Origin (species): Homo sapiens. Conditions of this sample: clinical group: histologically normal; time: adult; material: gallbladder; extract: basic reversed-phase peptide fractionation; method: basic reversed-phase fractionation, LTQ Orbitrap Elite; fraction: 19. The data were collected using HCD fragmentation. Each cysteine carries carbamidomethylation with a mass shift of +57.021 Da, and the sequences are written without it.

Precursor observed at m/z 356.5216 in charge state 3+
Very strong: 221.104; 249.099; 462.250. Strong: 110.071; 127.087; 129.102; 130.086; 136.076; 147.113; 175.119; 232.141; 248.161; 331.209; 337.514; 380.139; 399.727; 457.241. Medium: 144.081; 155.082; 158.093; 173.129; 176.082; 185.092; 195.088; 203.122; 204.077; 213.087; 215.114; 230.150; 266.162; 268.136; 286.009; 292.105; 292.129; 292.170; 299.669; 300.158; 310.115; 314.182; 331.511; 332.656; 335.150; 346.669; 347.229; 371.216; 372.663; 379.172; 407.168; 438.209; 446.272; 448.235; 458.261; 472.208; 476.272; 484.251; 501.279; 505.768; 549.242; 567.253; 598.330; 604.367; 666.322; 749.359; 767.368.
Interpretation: GPDGHKEVTK
ID confidence: 99%
Modifications: none
Elemental formula: C45H74N14O16
Share of listed intensity explained: 37%
Backbone bonds with an ion: 9 of 9
Taxon: Homo sapiens
Measured neutral mass: 1066.543 Da
Stretches of unproven order: none
Fragment annotation: 147.113 y1 +K; 248.161 y2 +T; 347.229 y3 +V; 476.272 y4 +E; 604.367 y5 +K; 371.216 y6++ +H; 399.727 y7++ +G; 457.241 y8++ +D; 505.768 y9++ +P; 337.514 y9+++; 155.082 b2 +GP; 129.102 y1-H2O; 130.086 y1-NH3; 230.150 y2-H2O; 458.261 y4-H2O; 448.235 y8-H2O++; 127.087 a2; 310.115 int(DGH); 407.168 int(PDGH); 438.209 int(DGHK); 110.071 Imm-H